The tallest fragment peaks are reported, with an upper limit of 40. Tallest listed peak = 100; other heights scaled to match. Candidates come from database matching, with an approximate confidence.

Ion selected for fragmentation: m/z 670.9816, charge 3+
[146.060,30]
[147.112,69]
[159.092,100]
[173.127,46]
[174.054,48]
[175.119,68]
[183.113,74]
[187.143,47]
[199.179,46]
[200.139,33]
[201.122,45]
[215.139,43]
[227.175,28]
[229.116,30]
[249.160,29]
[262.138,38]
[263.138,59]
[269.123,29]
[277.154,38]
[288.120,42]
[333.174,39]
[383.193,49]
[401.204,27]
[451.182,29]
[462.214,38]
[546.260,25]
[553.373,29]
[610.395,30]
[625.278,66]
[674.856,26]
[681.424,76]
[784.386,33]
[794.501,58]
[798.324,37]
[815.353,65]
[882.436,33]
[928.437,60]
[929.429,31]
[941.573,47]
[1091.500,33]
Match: ITDAYLDQYLW[Trp->Kynurenin]YEADK
Confidence: 90%
PTMs: oxidation to kynurenine on W11; Formula: C93H131N19O31; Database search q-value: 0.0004; From protein: Pre-mRNA-processing-splicing factor 8 (PRPF8, Q6P2Q9); Location: 917-932; Observed mass: 2009.923 Da; Order taken from the database: I1-T2, D3-A4, Y5-Q8
Peak assignments:
[146.060,30] ?
[147.112,69] y1
[159.092,100] imm. W
[173.127,46] ?
[174.054,48] ?
[175.119,68] ?
[183.113,74] ?
[187.143,47] a2
[199.179,46] ?
[200.139,33] ?
[201.122,45] internal LD-CO
[215.139,43] b2
[227.175,28] ?
[229.116,30] internal LD
[249.160,29] internal YL-CO
[262.138,38] y2
[263.138,59] ?
[269.123,29] ?
[277.154,38] internal YL
[288.120,42] ?
[333.174,39] y3
[383.193,49] b4-H2O
[401.204,27] b4
[451.182,29] internal TDAY
[462.214,38] y4
[546.260,25] y8++
[553.373,29] ?
[610.395,30] ?
[625.278,66] y5
[674.856,26] ?
[681.424,76] ?
[784.386,33] ?
[794.501,58] ?
[798.324,37] y6-NH3
[815.353,65] y6
[882.436,33] ?
[928.437,60] y7
[929.429,31] ?
[941.573,47] ?
[1091.500,33] y8

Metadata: Source species: Homo sapiens. Experimental condition: material: cells; extract: streptavidin pull-down of biotinylated proteins. The proteins had been digested by trypsin. Instrument of acquisition: Q Exactive HF. Fragment m/z values are singly charged equivalents where a charge could be assigned, and as recorded otherwise.